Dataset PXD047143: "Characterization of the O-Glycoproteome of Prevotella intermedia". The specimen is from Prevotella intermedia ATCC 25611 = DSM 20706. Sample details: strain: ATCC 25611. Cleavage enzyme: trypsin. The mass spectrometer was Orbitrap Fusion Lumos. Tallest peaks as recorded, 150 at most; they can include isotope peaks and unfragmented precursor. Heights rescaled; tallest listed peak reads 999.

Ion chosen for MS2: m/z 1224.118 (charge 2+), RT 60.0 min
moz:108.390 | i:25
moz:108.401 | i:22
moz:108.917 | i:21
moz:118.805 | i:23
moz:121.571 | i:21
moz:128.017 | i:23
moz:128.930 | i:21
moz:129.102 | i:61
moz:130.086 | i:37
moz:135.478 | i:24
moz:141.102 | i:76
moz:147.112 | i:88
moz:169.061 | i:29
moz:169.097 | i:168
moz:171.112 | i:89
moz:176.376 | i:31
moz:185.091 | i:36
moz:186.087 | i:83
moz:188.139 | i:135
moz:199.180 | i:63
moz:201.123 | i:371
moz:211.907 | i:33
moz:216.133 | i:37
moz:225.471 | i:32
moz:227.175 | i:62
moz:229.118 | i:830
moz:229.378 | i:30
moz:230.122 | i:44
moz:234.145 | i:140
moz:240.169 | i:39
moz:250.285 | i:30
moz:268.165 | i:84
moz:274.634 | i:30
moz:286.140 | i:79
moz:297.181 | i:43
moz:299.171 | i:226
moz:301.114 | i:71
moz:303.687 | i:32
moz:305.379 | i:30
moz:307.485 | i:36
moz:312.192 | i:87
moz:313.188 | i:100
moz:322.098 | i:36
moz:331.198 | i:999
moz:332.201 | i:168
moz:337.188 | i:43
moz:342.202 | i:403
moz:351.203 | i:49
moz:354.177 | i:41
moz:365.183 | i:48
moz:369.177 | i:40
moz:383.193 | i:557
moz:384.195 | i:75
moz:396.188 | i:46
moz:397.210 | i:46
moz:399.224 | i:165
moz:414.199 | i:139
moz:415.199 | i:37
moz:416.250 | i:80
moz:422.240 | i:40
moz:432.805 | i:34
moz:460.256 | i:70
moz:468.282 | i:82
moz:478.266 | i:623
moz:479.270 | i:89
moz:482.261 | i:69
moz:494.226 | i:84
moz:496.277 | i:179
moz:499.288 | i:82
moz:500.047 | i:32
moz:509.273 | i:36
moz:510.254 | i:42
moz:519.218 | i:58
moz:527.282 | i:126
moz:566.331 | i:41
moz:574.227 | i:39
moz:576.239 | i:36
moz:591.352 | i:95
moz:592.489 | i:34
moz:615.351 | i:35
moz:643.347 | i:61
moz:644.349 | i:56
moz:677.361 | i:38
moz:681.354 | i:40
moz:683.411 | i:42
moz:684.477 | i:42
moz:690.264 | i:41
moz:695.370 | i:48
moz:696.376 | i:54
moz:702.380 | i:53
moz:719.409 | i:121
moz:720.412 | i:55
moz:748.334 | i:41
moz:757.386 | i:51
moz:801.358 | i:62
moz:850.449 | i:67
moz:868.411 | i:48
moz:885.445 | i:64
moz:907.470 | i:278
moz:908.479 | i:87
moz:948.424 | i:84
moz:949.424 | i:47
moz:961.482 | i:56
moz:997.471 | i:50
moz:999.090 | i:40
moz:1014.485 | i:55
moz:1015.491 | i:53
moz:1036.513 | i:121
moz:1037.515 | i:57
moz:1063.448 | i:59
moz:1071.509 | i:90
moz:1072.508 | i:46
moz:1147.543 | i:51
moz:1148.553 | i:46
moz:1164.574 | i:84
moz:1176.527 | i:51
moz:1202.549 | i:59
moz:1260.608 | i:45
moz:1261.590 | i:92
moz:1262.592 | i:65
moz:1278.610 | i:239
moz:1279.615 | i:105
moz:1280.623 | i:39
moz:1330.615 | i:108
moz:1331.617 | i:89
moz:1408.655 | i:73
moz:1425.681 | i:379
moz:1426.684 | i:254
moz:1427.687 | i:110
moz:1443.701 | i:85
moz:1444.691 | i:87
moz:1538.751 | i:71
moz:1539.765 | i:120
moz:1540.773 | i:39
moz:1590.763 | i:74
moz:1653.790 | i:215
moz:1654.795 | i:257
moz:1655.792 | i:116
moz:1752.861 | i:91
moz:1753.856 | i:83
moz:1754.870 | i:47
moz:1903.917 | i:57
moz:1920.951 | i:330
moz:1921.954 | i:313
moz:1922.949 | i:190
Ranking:
  DLLGQPAVDIFNQEGMQIFPSK (0.99)
Mods: none; Monoisotopic mass: 2446.2202 Da; Matched intensity: 74%; Bond coverage: 18 of 21
Labelled peaks: y1+ 147.11; y2+ 234.15; y3+ 331.20; y4+ 478.27; y5+ 591.35; y6+ 719.41; y7+ 850.45; y8+ 907.47; y9+ 1036.51; y10+ 1164.57; y11+ 1278.61; y12+ 1425.68; y14+ 1653.79; y15+ 1752.86; y17+ 1920.95; b2+ 229.12; b3+ 342.20; b4+ 399.22; b5+ 527.28; b7+ 695.37; y1-H2O+ 129.10; y1-NH3+ 130.09; y2-H2O+ 216.13; y3-H2O+ 313.19; y4-H2O+ 460.26; y6-NH3+ 702.38; y10-NH3+ 1147.54; y11-H2O+ 1260.61; y11-NH3+ 1261.59; y12-NH3+ 1408.66; y17-NH3+ 1903.92; b5-H2O+ 509.27; b5-NH3+ 510.25; b7-H2O+ 677.36; a2+ 201.12; a5+ 499.29; internal-PA-CO 141.10; internal-PA 169.10; internal-LG 171.11; internal-PS 185.09; internal-GQ 186.09; internal-LL-CO 199.18; internal-LL 227.18; internal-PAV 268.17; internal-AVD 286.14; internal-LGQ 299.17; internal-GQPA 354.18; internal-PAVD 383.19; internal-PAVDI 496.28; internal-FNQE 519.22; internal-PAVDIF 643.35; b2+ M+1 230.12; y3+ M+1 332.20; internal-PAVD M+1 384.20; y4+ M+1 479.27; y6+ M+1 720.41; y8+ M+1 908.48; y9+ M+1 1037.52; y10-NH3+ M+1 1148.55; y11-NH3+ M+1 1262.59; y11+ M+1 1279.62; y11+ M+2 1280.62; y12+ M+1 1426.68; y12+ M+2 1427.69; y14+ M+1 1654.80; y14+ M+2 1655.79; y15+ M+1 1753.86; y15+ M+2 1754.87; y17+ M+1 1921.95; y17+ M+2 1922.95